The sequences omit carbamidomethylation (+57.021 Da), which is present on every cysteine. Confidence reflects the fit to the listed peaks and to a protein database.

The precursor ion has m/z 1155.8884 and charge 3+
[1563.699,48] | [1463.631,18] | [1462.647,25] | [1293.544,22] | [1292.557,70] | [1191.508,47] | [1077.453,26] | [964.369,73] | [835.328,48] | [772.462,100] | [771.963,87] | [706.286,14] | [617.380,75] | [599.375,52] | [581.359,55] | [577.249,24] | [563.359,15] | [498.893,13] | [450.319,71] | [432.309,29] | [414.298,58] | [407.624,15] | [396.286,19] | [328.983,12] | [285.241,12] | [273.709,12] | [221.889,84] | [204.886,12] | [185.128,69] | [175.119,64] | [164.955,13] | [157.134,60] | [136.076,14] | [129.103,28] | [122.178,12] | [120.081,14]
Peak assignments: 157.134 = a2+, 175.119 = y1+, 185.128 = b2+, 577.249 = y4+, 706.286 = y5+, 835.328 = y6+, 964.369 = y7+, 1077.453 = y8+, 1191.508 = y9+, 1292.557 = y10+, 1462.647 = y12+, 1563.699 = y13+
Best match: ALESGDVN[+0.9840]TVWKQLSSSVTGLTNIEEENCQR [toss-up]; else ALESGDVNTVWKQ[+0.9840]LSSSVTGLTNIEEENCQR [long shot]; else ALESGDVNTVWKQLSSSVTGLTNIEEENCQR with an M+1 precursor [long shot]
Protein match: Ras GTPase-activating-like protein IQGAP1 (IQGAP1, P46940)
Residues: 466-496
Measured neutral mass: 3464.643 Da

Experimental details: Sample origin: Homo sapiens. Conditions of this sample: material: colon tissue; method: LC-MS/MS, Q Exactive HF. The digest was prepared with trypsin. Fragment ions were generated by HCD.